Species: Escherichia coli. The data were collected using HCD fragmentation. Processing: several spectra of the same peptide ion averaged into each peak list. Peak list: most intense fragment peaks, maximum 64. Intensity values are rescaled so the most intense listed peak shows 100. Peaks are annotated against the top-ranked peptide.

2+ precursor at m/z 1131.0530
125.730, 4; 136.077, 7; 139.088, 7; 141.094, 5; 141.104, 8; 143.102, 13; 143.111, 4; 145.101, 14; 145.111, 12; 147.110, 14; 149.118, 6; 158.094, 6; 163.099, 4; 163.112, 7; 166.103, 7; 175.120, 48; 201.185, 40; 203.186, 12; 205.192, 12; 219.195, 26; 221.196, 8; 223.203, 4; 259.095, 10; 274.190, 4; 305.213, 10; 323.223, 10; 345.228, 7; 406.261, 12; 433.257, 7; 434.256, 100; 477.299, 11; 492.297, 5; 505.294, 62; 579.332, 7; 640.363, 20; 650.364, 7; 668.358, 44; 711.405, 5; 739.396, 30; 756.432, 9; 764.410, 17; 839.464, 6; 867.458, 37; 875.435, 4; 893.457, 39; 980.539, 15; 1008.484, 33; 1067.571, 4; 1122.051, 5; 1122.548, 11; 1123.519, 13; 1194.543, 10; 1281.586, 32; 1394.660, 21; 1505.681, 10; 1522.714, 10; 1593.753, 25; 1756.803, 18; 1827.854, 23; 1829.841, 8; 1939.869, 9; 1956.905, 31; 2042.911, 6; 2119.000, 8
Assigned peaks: [(434.256, "b1"), (505.294, "b2"), (175.120, "y1"), (668.358, "b3"), (893.457, "y8"), (867.458, "b5"), (1008.484, "y9"), (1281.586, "y12"), (739.396, "b4"), (1593.753, "y15"), (1827.854, "y17"), (1394.660, "y13"), (640.363, "a3"), (1756.803, "y16"), (764.410, "y7"), (980.539, "b6"), (1123.519, "y10"), (406.261, "a1"), (1122.548, "parent-NH3++"), (477.299, "a2"), (305.213, "whole tag"), (1194.543, "y11"), (1522.714, "y14"), (1505.681, "y14-NH3"), (579.332, "y5"), (650.364, "y6"), (136.077, "Imm-Y"), (345.228, "y3"), (839.464, "a5"), (158.094, "y1-NH3"), (1122.051, "parent-H2O++"), (492.297, "y4"), (711.405, "a4"), (274.190, "y2"), (1067.571, "b7"), (875.435, "y8-H2O")]
Assignment: [iTRAQ8plex]-EAYAQLSADDENASFAVR [secure]
Chemical formula: C90[13C]7H149N26[15N]O35 | Bond coverage: 17 of 17 | From protein: Phosphoenolpyruvate synthase (ppsA, P23538) | Protein positions: 110-127 | Residues the ladder does not order: none